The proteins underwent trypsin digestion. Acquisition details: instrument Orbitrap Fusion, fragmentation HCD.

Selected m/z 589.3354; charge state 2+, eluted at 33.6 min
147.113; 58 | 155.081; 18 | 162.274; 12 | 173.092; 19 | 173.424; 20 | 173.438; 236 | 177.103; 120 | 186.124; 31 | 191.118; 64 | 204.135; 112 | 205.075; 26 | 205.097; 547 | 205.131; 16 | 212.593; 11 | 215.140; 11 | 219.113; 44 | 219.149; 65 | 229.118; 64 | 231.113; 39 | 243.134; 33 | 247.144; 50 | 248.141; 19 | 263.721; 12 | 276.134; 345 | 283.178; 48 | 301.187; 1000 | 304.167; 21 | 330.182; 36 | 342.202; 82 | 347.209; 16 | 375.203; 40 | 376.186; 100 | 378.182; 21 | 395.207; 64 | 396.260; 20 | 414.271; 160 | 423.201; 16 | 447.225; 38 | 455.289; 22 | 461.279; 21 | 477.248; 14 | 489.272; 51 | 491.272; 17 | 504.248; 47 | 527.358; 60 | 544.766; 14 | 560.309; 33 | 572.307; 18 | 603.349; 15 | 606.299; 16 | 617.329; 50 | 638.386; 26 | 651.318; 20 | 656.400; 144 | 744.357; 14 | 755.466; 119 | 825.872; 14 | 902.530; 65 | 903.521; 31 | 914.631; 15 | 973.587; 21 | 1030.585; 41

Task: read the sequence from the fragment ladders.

For precursor m/z 589.3354 and charge 2+: neutral mass 1176.656 Da.

In the y series, reading runs from the C-terminus and begins at water plus a proton (19.018):
y1 147.113: +128.095 = K
y2 204.135: +57.022 = G
y3 301.187: +97.052 = P
y4 414.271: +113.084 = L/I
y5 527.358: +113.087 = L/I
y6 656.400: +129.042 = E
y7 755.466: +99.066 = V
y8 902.530: +147.064 = F
y9 973.587: +71.057 = A
From the last y ion to the whole peptide (MH+): 204.08 = a gap, perhaps C + T, or F + G, or G + M(+15.99)

Stepping through the b ions from the N-terminus, beginning from a proton (1.007):
b2 205.097: +204.090 = a gap, perhaps F + G
b3 276.134: +71.037 = A
b4 423.201: +147.067 = F
b6 651.318: +228.117 = a gap, perhaps D + L/I, or E + V

That gives (204.090 Da)AFVELLPGK; these steps do not settle the rest. L is written for L/I.

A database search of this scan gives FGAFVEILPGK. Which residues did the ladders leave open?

204.090 Da is FG, whose residues add up to 204.090.
The peptide's calculated mass is 1176.654 Da.

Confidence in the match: secure, 99%
Interpreted peaks:
* 147.11 = y1
* 204.14 = y2
* 301.19 = y3
* 414.27 = y4
* 527.36 = y5
* 656.40 = y6
* 755.47 = y7
* 902.53 = y8
* 973.59 = y9
* 1030.59 = y10
* 205.10 = b2
* 276.13 = b3
* 423.20 = b4
* 651.32 = b6
* 186.12 = y2-H2O
* 283.18 = y3-H2O
* 396.26 = y4-H2O
* 638.39 = y6-H2O
* 177.10 = a2
* 248.14 = a3
* 395.21 = a4
* 155.08 = internal PG
* 191.12 = internal AF-CO
* 215.14 = internal EI-CO
* 219.11 = internal AF
* 219.15 = internal FV-CO
* 229.12 = internal VE
* 243.13 = internal EI
* 247.14 = internal FV
* 342.20 = internal VEI
* 375.20 = internal GAFV
* 376.19 = internal FVE
* 447.23 = internal AFVE
* 455.29 = internal VEIL
* 489.27 = internal FVEI